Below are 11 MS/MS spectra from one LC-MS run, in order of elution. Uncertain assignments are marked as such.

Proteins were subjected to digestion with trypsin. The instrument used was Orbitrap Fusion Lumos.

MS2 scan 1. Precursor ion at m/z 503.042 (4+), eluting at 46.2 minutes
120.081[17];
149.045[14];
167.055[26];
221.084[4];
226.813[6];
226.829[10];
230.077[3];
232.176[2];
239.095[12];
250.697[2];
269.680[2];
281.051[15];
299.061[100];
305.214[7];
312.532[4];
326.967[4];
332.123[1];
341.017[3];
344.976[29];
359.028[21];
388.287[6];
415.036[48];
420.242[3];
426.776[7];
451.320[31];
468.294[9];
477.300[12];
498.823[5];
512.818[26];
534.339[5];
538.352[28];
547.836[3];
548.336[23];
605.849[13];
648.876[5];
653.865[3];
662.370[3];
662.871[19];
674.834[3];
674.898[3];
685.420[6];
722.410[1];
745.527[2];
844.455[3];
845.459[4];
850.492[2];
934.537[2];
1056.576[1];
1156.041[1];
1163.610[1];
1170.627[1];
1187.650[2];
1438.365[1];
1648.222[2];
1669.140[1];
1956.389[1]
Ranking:
* (tmtpro)-DK(tmtpro)TAAN(deam)NFSK(tmtpro) (85%)
* (tmtpro)-DK(tmtpro)TAANN(deam)FSK(tmtpro) (10%)
Measured neutral mass: 2008.139 Da
Peak labels, taking the likeliest candidate:
120.081: Imm-F
269.680: y2++
305.214: intact tag
420.242: b1+
426.776: b2++
451.320: y1+
468.294: b3-H2O++
477.300: b3++
512.818: b4++
538.352: y2+
548.336: b5++
605.849: b6++
653.865: b7-H2O++
662.871: b7++
685.420: y3+

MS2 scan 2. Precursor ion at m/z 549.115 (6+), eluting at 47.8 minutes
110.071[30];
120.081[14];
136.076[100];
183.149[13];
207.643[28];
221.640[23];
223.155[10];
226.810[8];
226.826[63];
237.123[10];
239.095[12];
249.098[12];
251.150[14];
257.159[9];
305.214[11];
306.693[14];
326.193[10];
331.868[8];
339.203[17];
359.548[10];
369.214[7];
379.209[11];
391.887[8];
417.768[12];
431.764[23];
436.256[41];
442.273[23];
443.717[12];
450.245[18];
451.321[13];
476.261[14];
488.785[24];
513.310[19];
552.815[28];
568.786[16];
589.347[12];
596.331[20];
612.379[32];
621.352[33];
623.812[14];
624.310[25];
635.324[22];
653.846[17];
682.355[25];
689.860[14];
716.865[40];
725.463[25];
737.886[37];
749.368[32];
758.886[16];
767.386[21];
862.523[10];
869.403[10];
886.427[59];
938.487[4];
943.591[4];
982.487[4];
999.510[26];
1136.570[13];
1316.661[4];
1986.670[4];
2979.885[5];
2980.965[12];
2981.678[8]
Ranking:
* (tmtpro)-HAVIHNQSN(deam)GSTYTPLQHIHNGQGAFR (90%)
Measured neutral mass: 3288.646 Da
Peak labels:
110.071: Imm-H
120.081: Imm-F
136.076: Imm-Y
221.640: b1++
223.155: int. IH-CO
251.150: int. IH
257.159: b2++
305.214: intact tag
306.693: b3++
326.193: b6+++
339.203: int. PLQ
379.209: int. LQH
431.764: b5++
442.273: b1+
443.717: y8++
450.245: y4+
476.261: int. PLQH
488.785: b6++
513.310: b2+
552.815: b7++
568.786: y10++
589.347: int. PLQHI
596.331: b8++
612.379: b3+
624.310: y11-NH3++
635.324: y6+
653.846: b9++
682.355: b10++
716.865: b11-H2O++
725.463: b4+
737.886: y13++
749.368: y7+
767.386: b12-H2O++
862.523: b5+
869.403: y8-NH3+
886.427: y8+
982.487: y9-NH3+
999.510: y9+
1136.570: y10+

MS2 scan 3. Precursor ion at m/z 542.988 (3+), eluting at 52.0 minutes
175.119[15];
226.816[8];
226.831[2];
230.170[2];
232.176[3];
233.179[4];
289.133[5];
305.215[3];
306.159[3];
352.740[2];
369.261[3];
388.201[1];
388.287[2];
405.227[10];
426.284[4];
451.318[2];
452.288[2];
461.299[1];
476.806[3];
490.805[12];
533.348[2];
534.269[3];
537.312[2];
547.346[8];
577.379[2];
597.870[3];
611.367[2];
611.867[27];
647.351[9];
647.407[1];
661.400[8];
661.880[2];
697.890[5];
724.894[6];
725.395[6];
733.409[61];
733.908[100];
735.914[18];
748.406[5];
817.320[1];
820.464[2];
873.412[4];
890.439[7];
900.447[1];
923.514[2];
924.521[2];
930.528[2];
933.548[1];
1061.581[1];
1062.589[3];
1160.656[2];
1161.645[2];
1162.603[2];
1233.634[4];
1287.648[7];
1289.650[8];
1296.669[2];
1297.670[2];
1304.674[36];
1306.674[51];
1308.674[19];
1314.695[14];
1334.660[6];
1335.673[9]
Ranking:
* (tmtpro)-K(tmtpro)NQ(deam)LEVMR (95%)
Measured neutral mass: 1625.942 Da
Peak labels:
175.119: y1+
289.133: y2-NH3+
305.215: intact tag
306.159: y2+
369.261: b1++
388.201: y3-NH3+
405.227: y3+
426.284: b2++
490.805: b3++
534.269: y4+
537.312: parent-NH3+++
547.346: b4++
611.867: b5++
647.351: y5+
661.400: b6++
873.412: y7-NH3+
890.439: y7+

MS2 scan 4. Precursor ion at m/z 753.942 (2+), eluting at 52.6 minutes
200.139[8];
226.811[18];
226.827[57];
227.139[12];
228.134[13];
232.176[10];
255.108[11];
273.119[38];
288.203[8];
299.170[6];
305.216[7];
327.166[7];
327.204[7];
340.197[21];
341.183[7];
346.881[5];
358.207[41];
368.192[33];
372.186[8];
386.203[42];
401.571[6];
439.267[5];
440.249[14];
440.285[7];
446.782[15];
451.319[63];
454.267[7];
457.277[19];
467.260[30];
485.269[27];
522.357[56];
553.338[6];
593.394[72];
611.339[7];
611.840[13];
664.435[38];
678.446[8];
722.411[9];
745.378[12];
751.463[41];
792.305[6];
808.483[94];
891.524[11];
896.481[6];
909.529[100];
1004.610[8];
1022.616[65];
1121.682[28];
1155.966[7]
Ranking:
* SAGGIVLTGSAAAK(tmtpro) (99%)
Measured neutral mass: 1505.869 Da
Peak labels:
228.134: int. GGI
255.108: b4-H2O+
273.119: b4+
299.170: int. AGGI
305.216: intact tag
327.204: int. GGIV
358.207: a5+
368.192: b5-H2O+
386.203: b5+
451.319: y1+
457.277: a6+
467.260: b6-H2O+
485.269: b6+
522.357: y2+
593.394: y3+
664.435: y4+
751.463: y5+
808.483: y6+
891.524: y7-H2O+
896.481: b11-H2O+
909.529: y7+
1004.610: y8-H2O+
1022.616: y8+
1121.682: y9+

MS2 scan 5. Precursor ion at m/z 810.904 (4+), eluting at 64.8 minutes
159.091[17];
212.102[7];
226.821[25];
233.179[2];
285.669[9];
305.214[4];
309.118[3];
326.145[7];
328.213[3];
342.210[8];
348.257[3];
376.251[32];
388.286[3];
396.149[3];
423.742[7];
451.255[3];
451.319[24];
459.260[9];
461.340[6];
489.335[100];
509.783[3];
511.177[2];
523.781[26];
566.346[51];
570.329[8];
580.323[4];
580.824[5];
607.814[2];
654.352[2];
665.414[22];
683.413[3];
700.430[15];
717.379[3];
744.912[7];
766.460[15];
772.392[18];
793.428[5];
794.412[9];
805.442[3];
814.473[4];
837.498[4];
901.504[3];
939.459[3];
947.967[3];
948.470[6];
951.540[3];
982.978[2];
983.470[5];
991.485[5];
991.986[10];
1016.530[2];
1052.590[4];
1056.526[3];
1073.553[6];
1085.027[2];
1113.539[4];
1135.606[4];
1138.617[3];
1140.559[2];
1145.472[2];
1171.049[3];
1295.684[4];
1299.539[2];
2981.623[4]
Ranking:
* (tmtpro)-AIPNNSN(deam)GWSGQNYHGWTNATVDK(tmtpro) (99%)
Measured neutral mass: 3239.587 Da
Peak labels:
159.091: Imm-W
212.102: int. PN
305.214: intact tag
326.145: int. PNN
348.257: a1+
376.251: b1+
451.319: y1+
461.340: a2+
489.335: b2+
566.346: y2+
665.414: y3+
700.430: b4+
766.460: y4+
814.473: b5+
837.498: y5+
901.504: b6+
939.459: y14-NH3++
947.967: y14++
948.470: y14++ isotope
951.540: y6+
982.978: y15-NH3++
991.485: y15++
991.986: y15++ isotope
1016.530: b7+
1052.590: y7+
1056.526: b8-NH3+
1073.553: b8+
1295.684: y9+

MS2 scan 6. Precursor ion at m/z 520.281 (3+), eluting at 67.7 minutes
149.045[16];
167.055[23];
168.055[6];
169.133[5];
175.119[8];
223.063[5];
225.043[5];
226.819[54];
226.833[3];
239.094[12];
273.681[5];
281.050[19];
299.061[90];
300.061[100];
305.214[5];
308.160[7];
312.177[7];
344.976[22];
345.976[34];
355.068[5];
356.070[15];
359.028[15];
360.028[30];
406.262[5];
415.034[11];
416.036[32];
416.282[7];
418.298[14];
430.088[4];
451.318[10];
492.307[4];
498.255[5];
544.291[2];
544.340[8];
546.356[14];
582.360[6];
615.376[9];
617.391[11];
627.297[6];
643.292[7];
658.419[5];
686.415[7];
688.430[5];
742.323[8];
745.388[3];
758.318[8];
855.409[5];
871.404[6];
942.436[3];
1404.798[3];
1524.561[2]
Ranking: unknown
Measured neutral mass: 1557.821 Da

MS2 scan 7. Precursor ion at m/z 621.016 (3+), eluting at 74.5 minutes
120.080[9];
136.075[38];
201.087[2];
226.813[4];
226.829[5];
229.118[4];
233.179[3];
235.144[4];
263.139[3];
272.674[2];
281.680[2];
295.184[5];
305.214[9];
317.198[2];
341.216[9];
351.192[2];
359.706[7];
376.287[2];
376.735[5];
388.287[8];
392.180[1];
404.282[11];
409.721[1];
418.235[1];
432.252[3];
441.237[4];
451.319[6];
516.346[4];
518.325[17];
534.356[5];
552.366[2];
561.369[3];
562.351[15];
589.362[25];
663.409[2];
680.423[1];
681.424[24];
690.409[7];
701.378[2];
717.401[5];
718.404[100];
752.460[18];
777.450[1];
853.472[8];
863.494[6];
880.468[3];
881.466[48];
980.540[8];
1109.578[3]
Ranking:
* (tmtpro)-VNAEYVEAFT(-h2o)K(tmtpro) (90%)
Measured neutral mass: 1860.026 Da
Peak labels:
120.080: Imm-F
136.075: Imm-Y
201.087: int. AE
229.118: int. VE
235.144: int. YV-CO
263.139: int. YV
305.214: intact tag
341.216: y3++
376.287: a1+
376.735: y4++
392.180: int. EYV
404.282: b1+
432.252: y5-H2O++
451.319: y1+
516.346: y2-H2O+
518.325: b2+
534.356: y2+
561.369: a3+
589.362: b3+
663.409: y3-H2O+
681.424: y3+
690.409: a4+
701.378: b4-NH3+
718.404: b4+
752.460: y4+
853.472: a5+
863.494: y5-H2O+
881.466: b5+
980.540: b6+
1109.578: b7+

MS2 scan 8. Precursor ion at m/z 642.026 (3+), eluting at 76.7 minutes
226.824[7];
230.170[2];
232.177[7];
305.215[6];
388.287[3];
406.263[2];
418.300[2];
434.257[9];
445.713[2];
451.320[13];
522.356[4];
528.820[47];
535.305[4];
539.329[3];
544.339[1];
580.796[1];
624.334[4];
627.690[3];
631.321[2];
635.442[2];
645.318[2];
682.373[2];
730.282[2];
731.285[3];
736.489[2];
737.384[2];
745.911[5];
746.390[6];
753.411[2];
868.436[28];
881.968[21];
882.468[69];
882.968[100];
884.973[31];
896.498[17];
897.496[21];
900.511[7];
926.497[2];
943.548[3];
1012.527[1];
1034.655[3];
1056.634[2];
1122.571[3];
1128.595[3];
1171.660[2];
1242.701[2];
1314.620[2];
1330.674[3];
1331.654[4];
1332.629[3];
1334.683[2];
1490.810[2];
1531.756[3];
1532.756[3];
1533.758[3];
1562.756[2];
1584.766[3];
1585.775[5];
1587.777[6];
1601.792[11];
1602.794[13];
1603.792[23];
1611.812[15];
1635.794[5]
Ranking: no peptide assigned
Measured neutral mass: 1923.056 Da

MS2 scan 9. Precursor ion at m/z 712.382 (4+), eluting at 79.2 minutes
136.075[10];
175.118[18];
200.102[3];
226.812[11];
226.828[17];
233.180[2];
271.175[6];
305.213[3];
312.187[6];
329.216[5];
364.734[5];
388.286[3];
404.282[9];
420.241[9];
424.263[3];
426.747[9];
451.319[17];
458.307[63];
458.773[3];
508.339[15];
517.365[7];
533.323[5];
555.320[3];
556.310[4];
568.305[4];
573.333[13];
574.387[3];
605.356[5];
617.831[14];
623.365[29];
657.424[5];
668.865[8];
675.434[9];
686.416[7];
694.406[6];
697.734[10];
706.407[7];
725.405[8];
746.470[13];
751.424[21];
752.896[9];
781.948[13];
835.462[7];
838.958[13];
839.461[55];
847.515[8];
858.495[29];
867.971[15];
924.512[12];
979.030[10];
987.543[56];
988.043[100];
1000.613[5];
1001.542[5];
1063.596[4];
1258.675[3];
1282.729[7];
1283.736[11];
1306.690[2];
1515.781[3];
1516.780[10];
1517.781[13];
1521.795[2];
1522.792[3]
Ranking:
* (tmtpro)-VIGTATSENGAQAISDYLGAN(deam)GK(tmtpro) (99%)
Measured neutral mass: 2845.499 Da
Peak labels:
136.075: Imm-Y
305.213: intact tag
312.187: y3++
404.282: b1+
451.319: y1+
508.339: y2+
517.365: b2+
574.387: b3+
605.356: y3-H2O+
623.365: y3+
657.424: b4-H2O+
675.434: b4+
694.406: y4+
746.470: b5+
751.424: y5+
847.515: b6+
1063.596: b8+

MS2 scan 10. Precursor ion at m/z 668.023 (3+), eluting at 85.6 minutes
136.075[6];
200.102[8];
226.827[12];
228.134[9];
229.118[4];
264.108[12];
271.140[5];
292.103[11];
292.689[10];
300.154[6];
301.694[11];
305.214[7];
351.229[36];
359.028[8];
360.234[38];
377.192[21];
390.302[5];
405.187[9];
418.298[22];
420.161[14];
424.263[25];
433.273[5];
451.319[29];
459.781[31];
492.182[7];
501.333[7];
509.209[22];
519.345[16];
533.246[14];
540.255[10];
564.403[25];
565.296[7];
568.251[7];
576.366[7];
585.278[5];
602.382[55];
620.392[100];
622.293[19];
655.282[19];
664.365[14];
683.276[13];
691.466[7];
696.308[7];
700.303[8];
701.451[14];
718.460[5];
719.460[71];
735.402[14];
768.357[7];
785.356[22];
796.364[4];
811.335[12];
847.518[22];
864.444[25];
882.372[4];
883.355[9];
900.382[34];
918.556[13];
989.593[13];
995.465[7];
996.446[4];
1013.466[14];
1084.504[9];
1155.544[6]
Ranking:
* (tmtpro)-ITTVQAAIDYIN(-nh3)GHQA (70%)
Measured neutral mass: 2001.047 Da
Peak labels:
136.075: Imm-Y
200.102: y2-H2O+
228.134: int. VQ
229.118: int. ID
271.140: int. QAA
292.103: int. N(-nh3)GH
300.154: int. AID
305.214: intact tag
390.302: a1+
405.187: int. IN(-nh3)GH
418.298: b1+
420.161: int. N(-nh3)GHQ
492.182: y5-NH3+
501.333: b2-H2O+
509.209: y5+
519.345: b2+
602.382: b3-H2O+
620.392: b3+
622.293: y6+
691.466: a4+
701.451: b4-H2O+
719.460: b4+
785.356: y7+
847.518: b5+
882.372: y8-H2O+
883.355: y8-NH3+
900.382: y8+
918.556: b6+
989.593: b7+
995.465: y9-H2O+
996.446: y9-NH3+
1013.466: y9+
1084.504: y10+
1155.544: y11+

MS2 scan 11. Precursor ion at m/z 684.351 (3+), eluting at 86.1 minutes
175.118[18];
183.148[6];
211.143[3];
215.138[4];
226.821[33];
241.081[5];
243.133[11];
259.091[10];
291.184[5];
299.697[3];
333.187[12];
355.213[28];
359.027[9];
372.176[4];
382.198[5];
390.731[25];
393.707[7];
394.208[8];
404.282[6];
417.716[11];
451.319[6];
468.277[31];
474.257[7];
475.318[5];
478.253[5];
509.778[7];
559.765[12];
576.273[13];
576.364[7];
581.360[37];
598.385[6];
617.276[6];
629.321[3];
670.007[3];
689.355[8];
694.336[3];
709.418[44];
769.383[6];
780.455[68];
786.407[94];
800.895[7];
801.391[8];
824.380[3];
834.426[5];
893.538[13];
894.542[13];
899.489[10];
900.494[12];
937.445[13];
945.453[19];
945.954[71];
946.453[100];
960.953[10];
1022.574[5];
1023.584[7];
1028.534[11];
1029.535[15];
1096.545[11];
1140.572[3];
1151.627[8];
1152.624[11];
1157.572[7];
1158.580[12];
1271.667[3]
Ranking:
* (tmtpro)-VATLEDATEMVNLYR + a sodium ion in place of a proton (+21.982 Da) (site open) (35%)
Measured neutral mass: 2050.031 Da
Peak labels:
175.118: y1+
404.282: b1+
475.318: b2+
559.765: y9++
576.364: b3+
617.276: y10++
824.380: y14++